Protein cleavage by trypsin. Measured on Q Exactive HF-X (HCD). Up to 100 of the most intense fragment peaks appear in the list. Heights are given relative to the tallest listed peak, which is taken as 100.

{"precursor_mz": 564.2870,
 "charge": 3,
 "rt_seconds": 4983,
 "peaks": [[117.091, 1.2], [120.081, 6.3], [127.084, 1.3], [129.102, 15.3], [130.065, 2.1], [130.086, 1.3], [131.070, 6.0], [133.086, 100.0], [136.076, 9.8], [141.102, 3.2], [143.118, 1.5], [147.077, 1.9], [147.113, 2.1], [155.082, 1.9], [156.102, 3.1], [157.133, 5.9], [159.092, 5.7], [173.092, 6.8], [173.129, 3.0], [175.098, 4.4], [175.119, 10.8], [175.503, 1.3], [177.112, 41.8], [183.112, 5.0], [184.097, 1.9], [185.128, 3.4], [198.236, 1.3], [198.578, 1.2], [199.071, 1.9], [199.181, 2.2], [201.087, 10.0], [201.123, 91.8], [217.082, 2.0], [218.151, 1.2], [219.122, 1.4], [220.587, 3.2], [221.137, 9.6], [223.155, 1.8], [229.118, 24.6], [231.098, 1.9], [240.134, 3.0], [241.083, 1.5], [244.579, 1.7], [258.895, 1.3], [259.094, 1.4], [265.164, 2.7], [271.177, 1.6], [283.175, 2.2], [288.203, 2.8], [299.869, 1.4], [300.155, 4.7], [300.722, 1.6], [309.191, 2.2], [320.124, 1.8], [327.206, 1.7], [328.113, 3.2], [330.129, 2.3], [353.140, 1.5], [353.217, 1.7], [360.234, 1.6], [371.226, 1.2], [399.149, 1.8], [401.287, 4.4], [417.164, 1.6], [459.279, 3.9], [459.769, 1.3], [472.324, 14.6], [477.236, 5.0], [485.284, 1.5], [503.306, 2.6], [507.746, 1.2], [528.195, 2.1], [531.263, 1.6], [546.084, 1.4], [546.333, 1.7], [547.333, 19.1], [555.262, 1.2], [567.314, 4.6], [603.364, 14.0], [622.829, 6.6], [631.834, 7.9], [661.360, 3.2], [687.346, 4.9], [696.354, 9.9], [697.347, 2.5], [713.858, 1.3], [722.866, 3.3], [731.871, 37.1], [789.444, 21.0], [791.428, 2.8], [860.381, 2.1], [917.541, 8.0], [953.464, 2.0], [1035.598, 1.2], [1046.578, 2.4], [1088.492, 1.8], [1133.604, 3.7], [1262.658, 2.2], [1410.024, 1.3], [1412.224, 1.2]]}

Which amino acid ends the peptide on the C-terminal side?
Arginine [R].

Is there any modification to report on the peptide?
No modification to report.

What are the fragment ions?
157.133 int(LA-CO), 159.092 imm W, 173.092 int(AE-CO), 175.119 y1, 185.128 int(LA), 199.071 int(ES-H2O), 201.087 int(AE), 201.123 a2, 217.082 int(ES), 229.118 b2, 231.098 int(EE-CO), 241.083 int(EE-H2O), 259.094 int(EE), 271.177 y2-NH3, 288.203 y2, 300.155 b3, 330.129 int(AEE), 401.287 y3, 417.164 int(AEES), 472.324 y4, 567.314 y9 2+, 603.364 y5, 622.829 y10-H2O 2+, 631.834 y10 2+, 687.346 y11-H2O 2+, 696.354 y11 2+, 722.866 y12-H2O 2+, 731.871 y12 2+, 789.444 y6, 917.541 y7, 1046.578 y8, 1088.492 b9, 1133.604 y9, 1262.658 y10

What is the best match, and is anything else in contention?
DLAEESEKWMAIIR
Chance of being right: 99%

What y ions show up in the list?
y1, y2, y3, y4, y5, y6, y7, y8, y9, y10, y11 and y12.